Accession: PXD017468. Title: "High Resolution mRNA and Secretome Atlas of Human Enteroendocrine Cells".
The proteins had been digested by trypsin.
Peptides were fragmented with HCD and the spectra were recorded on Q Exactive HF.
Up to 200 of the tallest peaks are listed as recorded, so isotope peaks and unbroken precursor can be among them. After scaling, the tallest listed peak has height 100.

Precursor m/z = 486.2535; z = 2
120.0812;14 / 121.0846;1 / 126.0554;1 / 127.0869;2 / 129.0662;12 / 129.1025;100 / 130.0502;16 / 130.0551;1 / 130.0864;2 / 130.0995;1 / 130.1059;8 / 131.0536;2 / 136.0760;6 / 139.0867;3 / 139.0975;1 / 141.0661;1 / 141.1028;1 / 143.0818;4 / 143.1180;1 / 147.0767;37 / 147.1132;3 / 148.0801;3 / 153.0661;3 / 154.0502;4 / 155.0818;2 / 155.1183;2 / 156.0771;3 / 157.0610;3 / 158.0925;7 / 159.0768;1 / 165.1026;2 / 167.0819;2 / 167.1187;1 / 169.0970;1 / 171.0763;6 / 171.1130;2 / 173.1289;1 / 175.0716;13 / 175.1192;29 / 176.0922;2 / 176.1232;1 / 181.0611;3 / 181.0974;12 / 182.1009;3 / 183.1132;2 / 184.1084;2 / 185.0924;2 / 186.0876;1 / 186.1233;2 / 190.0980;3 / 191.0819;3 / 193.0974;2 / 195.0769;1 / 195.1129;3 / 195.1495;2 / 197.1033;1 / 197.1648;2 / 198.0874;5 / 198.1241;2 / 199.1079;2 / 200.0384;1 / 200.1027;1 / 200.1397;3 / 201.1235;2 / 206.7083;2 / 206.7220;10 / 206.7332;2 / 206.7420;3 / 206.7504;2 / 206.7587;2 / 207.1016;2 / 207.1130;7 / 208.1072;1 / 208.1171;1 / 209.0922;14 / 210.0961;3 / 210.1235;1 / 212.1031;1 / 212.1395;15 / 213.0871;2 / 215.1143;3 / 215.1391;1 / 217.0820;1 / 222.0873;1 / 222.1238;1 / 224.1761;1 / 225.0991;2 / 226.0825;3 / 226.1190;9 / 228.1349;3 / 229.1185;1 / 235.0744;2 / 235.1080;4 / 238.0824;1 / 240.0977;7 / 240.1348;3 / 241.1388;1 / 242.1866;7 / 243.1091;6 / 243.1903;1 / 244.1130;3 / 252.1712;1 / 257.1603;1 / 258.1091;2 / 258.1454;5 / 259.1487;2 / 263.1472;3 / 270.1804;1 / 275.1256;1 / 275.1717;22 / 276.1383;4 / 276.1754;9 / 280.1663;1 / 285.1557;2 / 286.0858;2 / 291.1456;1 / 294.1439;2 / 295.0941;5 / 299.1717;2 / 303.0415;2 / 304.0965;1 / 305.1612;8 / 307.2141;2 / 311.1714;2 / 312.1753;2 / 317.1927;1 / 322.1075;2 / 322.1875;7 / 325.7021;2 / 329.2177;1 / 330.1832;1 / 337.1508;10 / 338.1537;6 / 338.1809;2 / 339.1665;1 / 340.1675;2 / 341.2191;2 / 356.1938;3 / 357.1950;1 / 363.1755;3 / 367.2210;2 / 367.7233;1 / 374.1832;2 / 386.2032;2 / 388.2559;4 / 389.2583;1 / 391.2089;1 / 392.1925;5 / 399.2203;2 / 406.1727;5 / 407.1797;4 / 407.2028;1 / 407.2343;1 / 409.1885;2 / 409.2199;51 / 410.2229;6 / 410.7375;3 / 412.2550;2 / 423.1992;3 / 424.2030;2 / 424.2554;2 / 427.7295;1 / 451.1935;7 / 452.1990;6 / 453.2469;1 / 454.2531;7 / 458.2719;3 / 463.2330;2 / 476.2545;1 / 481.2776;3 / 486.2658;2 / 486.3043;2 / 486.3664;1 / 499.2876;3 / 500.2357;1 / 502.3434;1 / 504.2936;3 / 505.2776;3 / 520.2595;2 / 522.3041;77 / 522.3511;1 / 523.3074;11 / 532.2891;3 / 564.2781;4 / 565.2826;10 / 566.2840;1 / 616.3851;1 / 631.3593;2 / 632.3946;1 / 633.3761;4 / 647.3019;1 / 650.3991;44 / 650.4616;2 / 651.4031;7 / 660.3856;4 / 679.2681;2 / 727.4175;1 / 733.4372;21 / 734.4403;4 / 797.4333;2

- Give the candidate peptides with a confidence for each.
  SSM(+15.99)KLSFR
Est. probability: 99%
Other candidates: none

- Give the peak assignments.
  y_4 522.3041
y_3 409.2199
y_5 650.3991
a_2 147.0767
y_1 175.1192
y_6-CH4SO 733.4372
F immonium 120.0812
b_2 175.0716
y_4 iso1 523.3074
y_2-NH3 305.1612
y_2 322.1875
prec-CH4SO(2+) 454.2531
y_5 iso1 651.4031
y_1-NH3 158.0925
y_3 iso1 410.2229
y_3-NH3 392.1925
y_6-CH4SO iso1 734.4403
y_5-NH3 633.3761
b_2-H2O 157.0610
y_4-H2O 504.2936
y_4-NH3 505.2776
b_5-CH4SO 499.2876
a_2 iso1 148.0801
b_4-CH4SO 386.2032
y_6 797.4333
b_3-CH4SO 258.1091
y_5(2+) 325.7021
y_6-CH4SO(2+) 367.2210
b_3 322.1075
y_6(2+) 399.2203
y_3-H2O 391.2089
F immonium iso1 121.0846
y_6-CH4SO(2+) iso1 367.7233
b_3-H2O 304.0965
y_1 iso1 176.1232
int. KLS 329.2177
int. SM(+15.99)KL 476.2545
y_5-NH3(2+) 317.1927
y_5-H2O 632.3946

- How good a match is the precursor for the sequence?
  theoretical_mz=486.2526; error=+1.9 ppm.

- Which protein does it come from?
  Chromogranin-A (CHGA, P10645), residues 370 to 377.

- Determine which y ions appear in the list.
  y1, y2, y3, y4, y5 and y6.

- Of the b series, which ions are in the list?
  b2 and b3.